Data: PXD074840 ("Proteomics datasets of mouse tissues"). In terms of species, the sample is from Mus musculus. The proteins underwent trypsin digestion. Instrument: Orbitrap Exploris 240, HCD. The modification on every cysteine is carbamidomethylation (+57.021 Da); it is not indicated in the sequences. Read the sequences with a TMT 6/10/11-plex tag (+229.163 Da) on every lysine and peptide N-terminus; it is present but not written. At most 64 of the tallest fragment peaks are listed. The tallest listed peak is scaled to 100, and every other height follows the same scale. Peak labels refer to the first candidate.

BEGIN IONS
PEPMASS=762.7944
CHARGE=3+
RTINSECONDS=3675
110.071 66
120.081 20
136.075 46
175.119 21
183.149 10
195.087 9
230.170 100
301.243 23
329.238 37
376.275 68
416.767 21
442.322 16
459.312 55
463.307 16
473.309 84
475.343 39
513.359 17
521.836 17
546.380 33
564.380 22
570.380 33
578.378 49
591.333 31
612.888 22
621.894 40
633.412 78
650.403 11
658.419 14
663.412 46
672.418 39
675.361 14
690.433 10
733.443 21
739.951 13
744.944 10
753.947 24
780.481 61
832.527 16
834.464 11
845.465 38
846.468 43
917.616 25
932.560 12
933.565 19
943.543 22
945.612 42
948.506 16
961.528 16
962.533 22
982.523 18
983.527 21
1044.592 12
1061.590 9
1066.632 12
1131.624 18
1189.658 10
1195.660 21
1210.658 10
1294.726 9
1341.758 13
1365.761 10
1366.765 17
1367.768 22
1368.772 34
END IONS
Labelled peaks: 376.28 -> y1, 475.34 -> y2, 546.38 -> y3, 633.41 -> y4, 780.48 -> y5, 943.54 -> y6, 1044.59 -> y7, 1131.62 -> y8, 1341.76 -> y10, 832.53 -> b4, 416.77 -> b4++, 945.61 -> b5, 473.31 -> b5++, 521.84 -> b6++, 578.38 -> b7++, 621.89 -> b8++, 672.42 -> b9++, 753.95 -> b10++, 612.89 -> b8-H2O++, 663.41 -> b9-H2O++, 744.94 -> b10-H2O++, 917.62 -> a5, 459.31 -> internal KT, 120.08 -> Imm-F, 136.08 -> Imm-Y, 230.17 -> intact tag
Likeliest peptide: SKTGLPLSTYFSAVK [confident, 99%]
Modified residues: only the fixed ones | Mass error: +0.4 ppm | Explained intensity: 57% | Backbone bonds with an ion: 11 of 14 | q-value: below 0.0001 | Stretches of unproven order: S1-G4